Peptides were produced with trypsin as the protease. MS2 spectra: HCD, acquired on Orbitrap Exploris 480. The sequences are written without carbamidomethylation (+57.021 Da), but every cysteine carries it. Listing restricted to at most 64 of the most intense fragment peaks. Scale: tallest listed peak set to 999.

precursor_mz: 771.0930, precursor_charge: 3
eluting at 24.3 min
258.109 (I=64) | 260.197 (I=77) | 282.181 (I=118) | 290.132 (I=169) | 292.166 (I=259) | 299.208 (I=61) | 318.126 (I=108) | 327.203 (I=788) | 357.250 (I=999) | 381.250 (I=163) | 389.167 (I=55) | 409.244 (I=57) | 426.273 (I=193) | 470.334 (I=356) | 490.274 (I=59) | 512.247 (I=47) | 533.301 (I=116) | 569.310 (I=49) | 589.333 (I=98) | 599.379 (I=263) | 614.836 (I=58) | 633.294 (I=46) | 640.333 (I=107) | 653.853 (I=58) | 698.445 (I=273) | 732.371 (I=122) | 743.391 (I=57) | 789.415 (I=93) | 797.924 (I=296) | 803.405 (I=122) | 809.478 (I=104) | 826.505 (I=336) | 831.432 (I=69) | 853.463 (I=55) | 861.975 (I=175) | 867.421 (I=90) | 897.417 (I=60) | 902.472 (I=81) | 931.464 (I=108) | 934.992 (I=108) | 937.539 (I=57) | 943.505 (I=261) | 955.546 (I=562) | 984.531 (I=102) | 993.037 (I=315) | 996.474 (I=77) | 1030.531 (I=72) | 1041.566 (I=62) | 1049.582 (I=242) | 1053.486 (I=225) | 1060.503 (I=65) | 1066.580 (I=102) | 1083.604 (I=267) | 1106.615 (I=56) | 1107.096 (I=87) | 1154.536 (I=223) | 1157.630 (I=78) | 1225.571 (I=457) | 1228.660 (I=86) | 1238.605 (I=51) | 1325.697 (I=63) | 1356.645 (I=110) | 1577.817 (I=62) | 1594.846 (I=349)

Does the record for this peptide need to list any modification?
No, none to report.

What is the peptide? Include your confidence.
- VNIVYKPATGNAQEQVELPLK (99%)

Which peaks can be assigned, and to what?
y3 (357.250), b3 (327.203), y8 (955.546), y4 (470.334), y15 (1594.846), y7 (826.505), y18++ (993.037), y15++ (797.924), y6 (698.445), y9 (1083.604), y5 (599.379), y17++ (943.505), int YK (292.166), y19++ (1049.582), b4 (426.273), y16++ (861.975), y9-H2O++ (533.301), y17-NH3++ (934.992), y7-NH3 (809.478), y9-NH3 (1066.580), y18-NH3++ (984.531), b5 (589.333), y15-NH3++ (789.415), b12 (1228.660), b11 (1157.630), y2 (260.197), int QE (258.109), y12 (1325.697), y15-NH3 (1577.817), a3 (299.208), b12++ (614.836), b14++ (743.391), b4-NH3 (409.244), y8-H2O (937.539), y20++ (1106.615), y16-NH3++ (853.463), y10-NH3++ (569.310), int PATGNA (512.247)
Probably co-isolated: WMATGESDELFTR [z=2] - b2 (318.126), b3 (389.167), y7 (867.421), y9 (1053.486), y10 (1154.536), y11 (1225.571)